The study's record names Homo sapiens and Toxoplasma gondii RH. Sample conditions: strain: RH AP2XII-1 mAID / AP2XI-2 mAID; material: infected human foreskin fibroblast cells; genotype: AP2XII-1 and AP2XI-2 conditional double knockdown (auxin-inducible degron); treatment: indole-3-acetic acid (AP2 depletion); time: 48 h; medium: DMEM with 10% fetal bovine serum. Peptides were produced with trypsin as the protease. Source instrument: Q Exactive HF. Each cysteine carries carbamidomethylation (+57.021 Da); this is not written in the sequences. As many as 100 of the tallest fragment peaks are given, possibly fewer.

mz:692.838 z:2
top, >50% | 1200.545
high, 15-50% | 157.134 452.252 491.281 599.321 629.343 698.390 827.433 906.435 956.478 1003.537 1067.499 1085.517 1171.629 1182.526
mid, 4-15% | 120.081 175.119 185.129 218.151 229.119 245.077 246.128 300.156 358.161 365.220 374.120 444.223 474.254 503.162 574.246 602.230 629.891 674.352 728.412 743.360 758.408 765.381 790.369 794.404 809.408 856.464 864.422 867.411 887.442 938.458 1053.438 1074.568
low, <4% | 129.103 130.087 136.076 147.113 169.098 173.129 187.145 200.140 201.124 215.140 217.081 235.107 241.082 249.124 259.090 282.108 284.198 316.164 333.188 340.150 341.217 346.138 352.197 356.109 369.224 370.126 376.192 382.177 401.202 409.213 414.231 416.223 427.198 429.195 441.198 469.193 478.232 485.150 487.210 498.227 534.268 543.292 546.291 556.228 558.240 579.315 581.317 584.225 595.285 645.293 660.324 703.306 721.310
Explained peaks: 120.081 imm. F, 129.103 y1-H2O, 130.087 y1-NH3, 147.113 y1, 157.134 a2, 185.129 b2, 200.140 y2-H2O, 201.124 y2-NH3, 217.081 int(DE-CO), 218.151 y2, 229.119 int(LD), 235.107 int(FS), 245.077 int(DE), 300.156 b3, 340.150 int(LDE-H2O), 356.109 int(DEE-H2O), 358.161 int(LDE), 365.220 y3, 374.120 int(DEE), 382.177 int(FSF), 401.202 a4, 429.195 b4, 452.252 y4, 503.162 int(DEEE), 558.240 b5, 599.321 y5, 698.390 y6, 827.433 y7, 938.458 y8-H2O, 956.478 y8, 1067.499 y9-H2O, 1085.517 y9, 1182.526 y10-H2O, 1200.545 y10
Peptide candidates:
  ALDEEEVFSFAK (prob. 0.99)
Modifications: none; Chemical formula: C63H93N13O22; Monoisotopic mass: 1383.6558 Da; Bond coverage: 10 of 11; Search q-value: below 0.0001; Protein: pyridoxal 5'-phosphate synthase (glutamine hydrolyzing) (BN1205_060090, A0A125YYG1); Measured neutral mass: 1383.661 Da; Order not shown by the fragments: A1-L2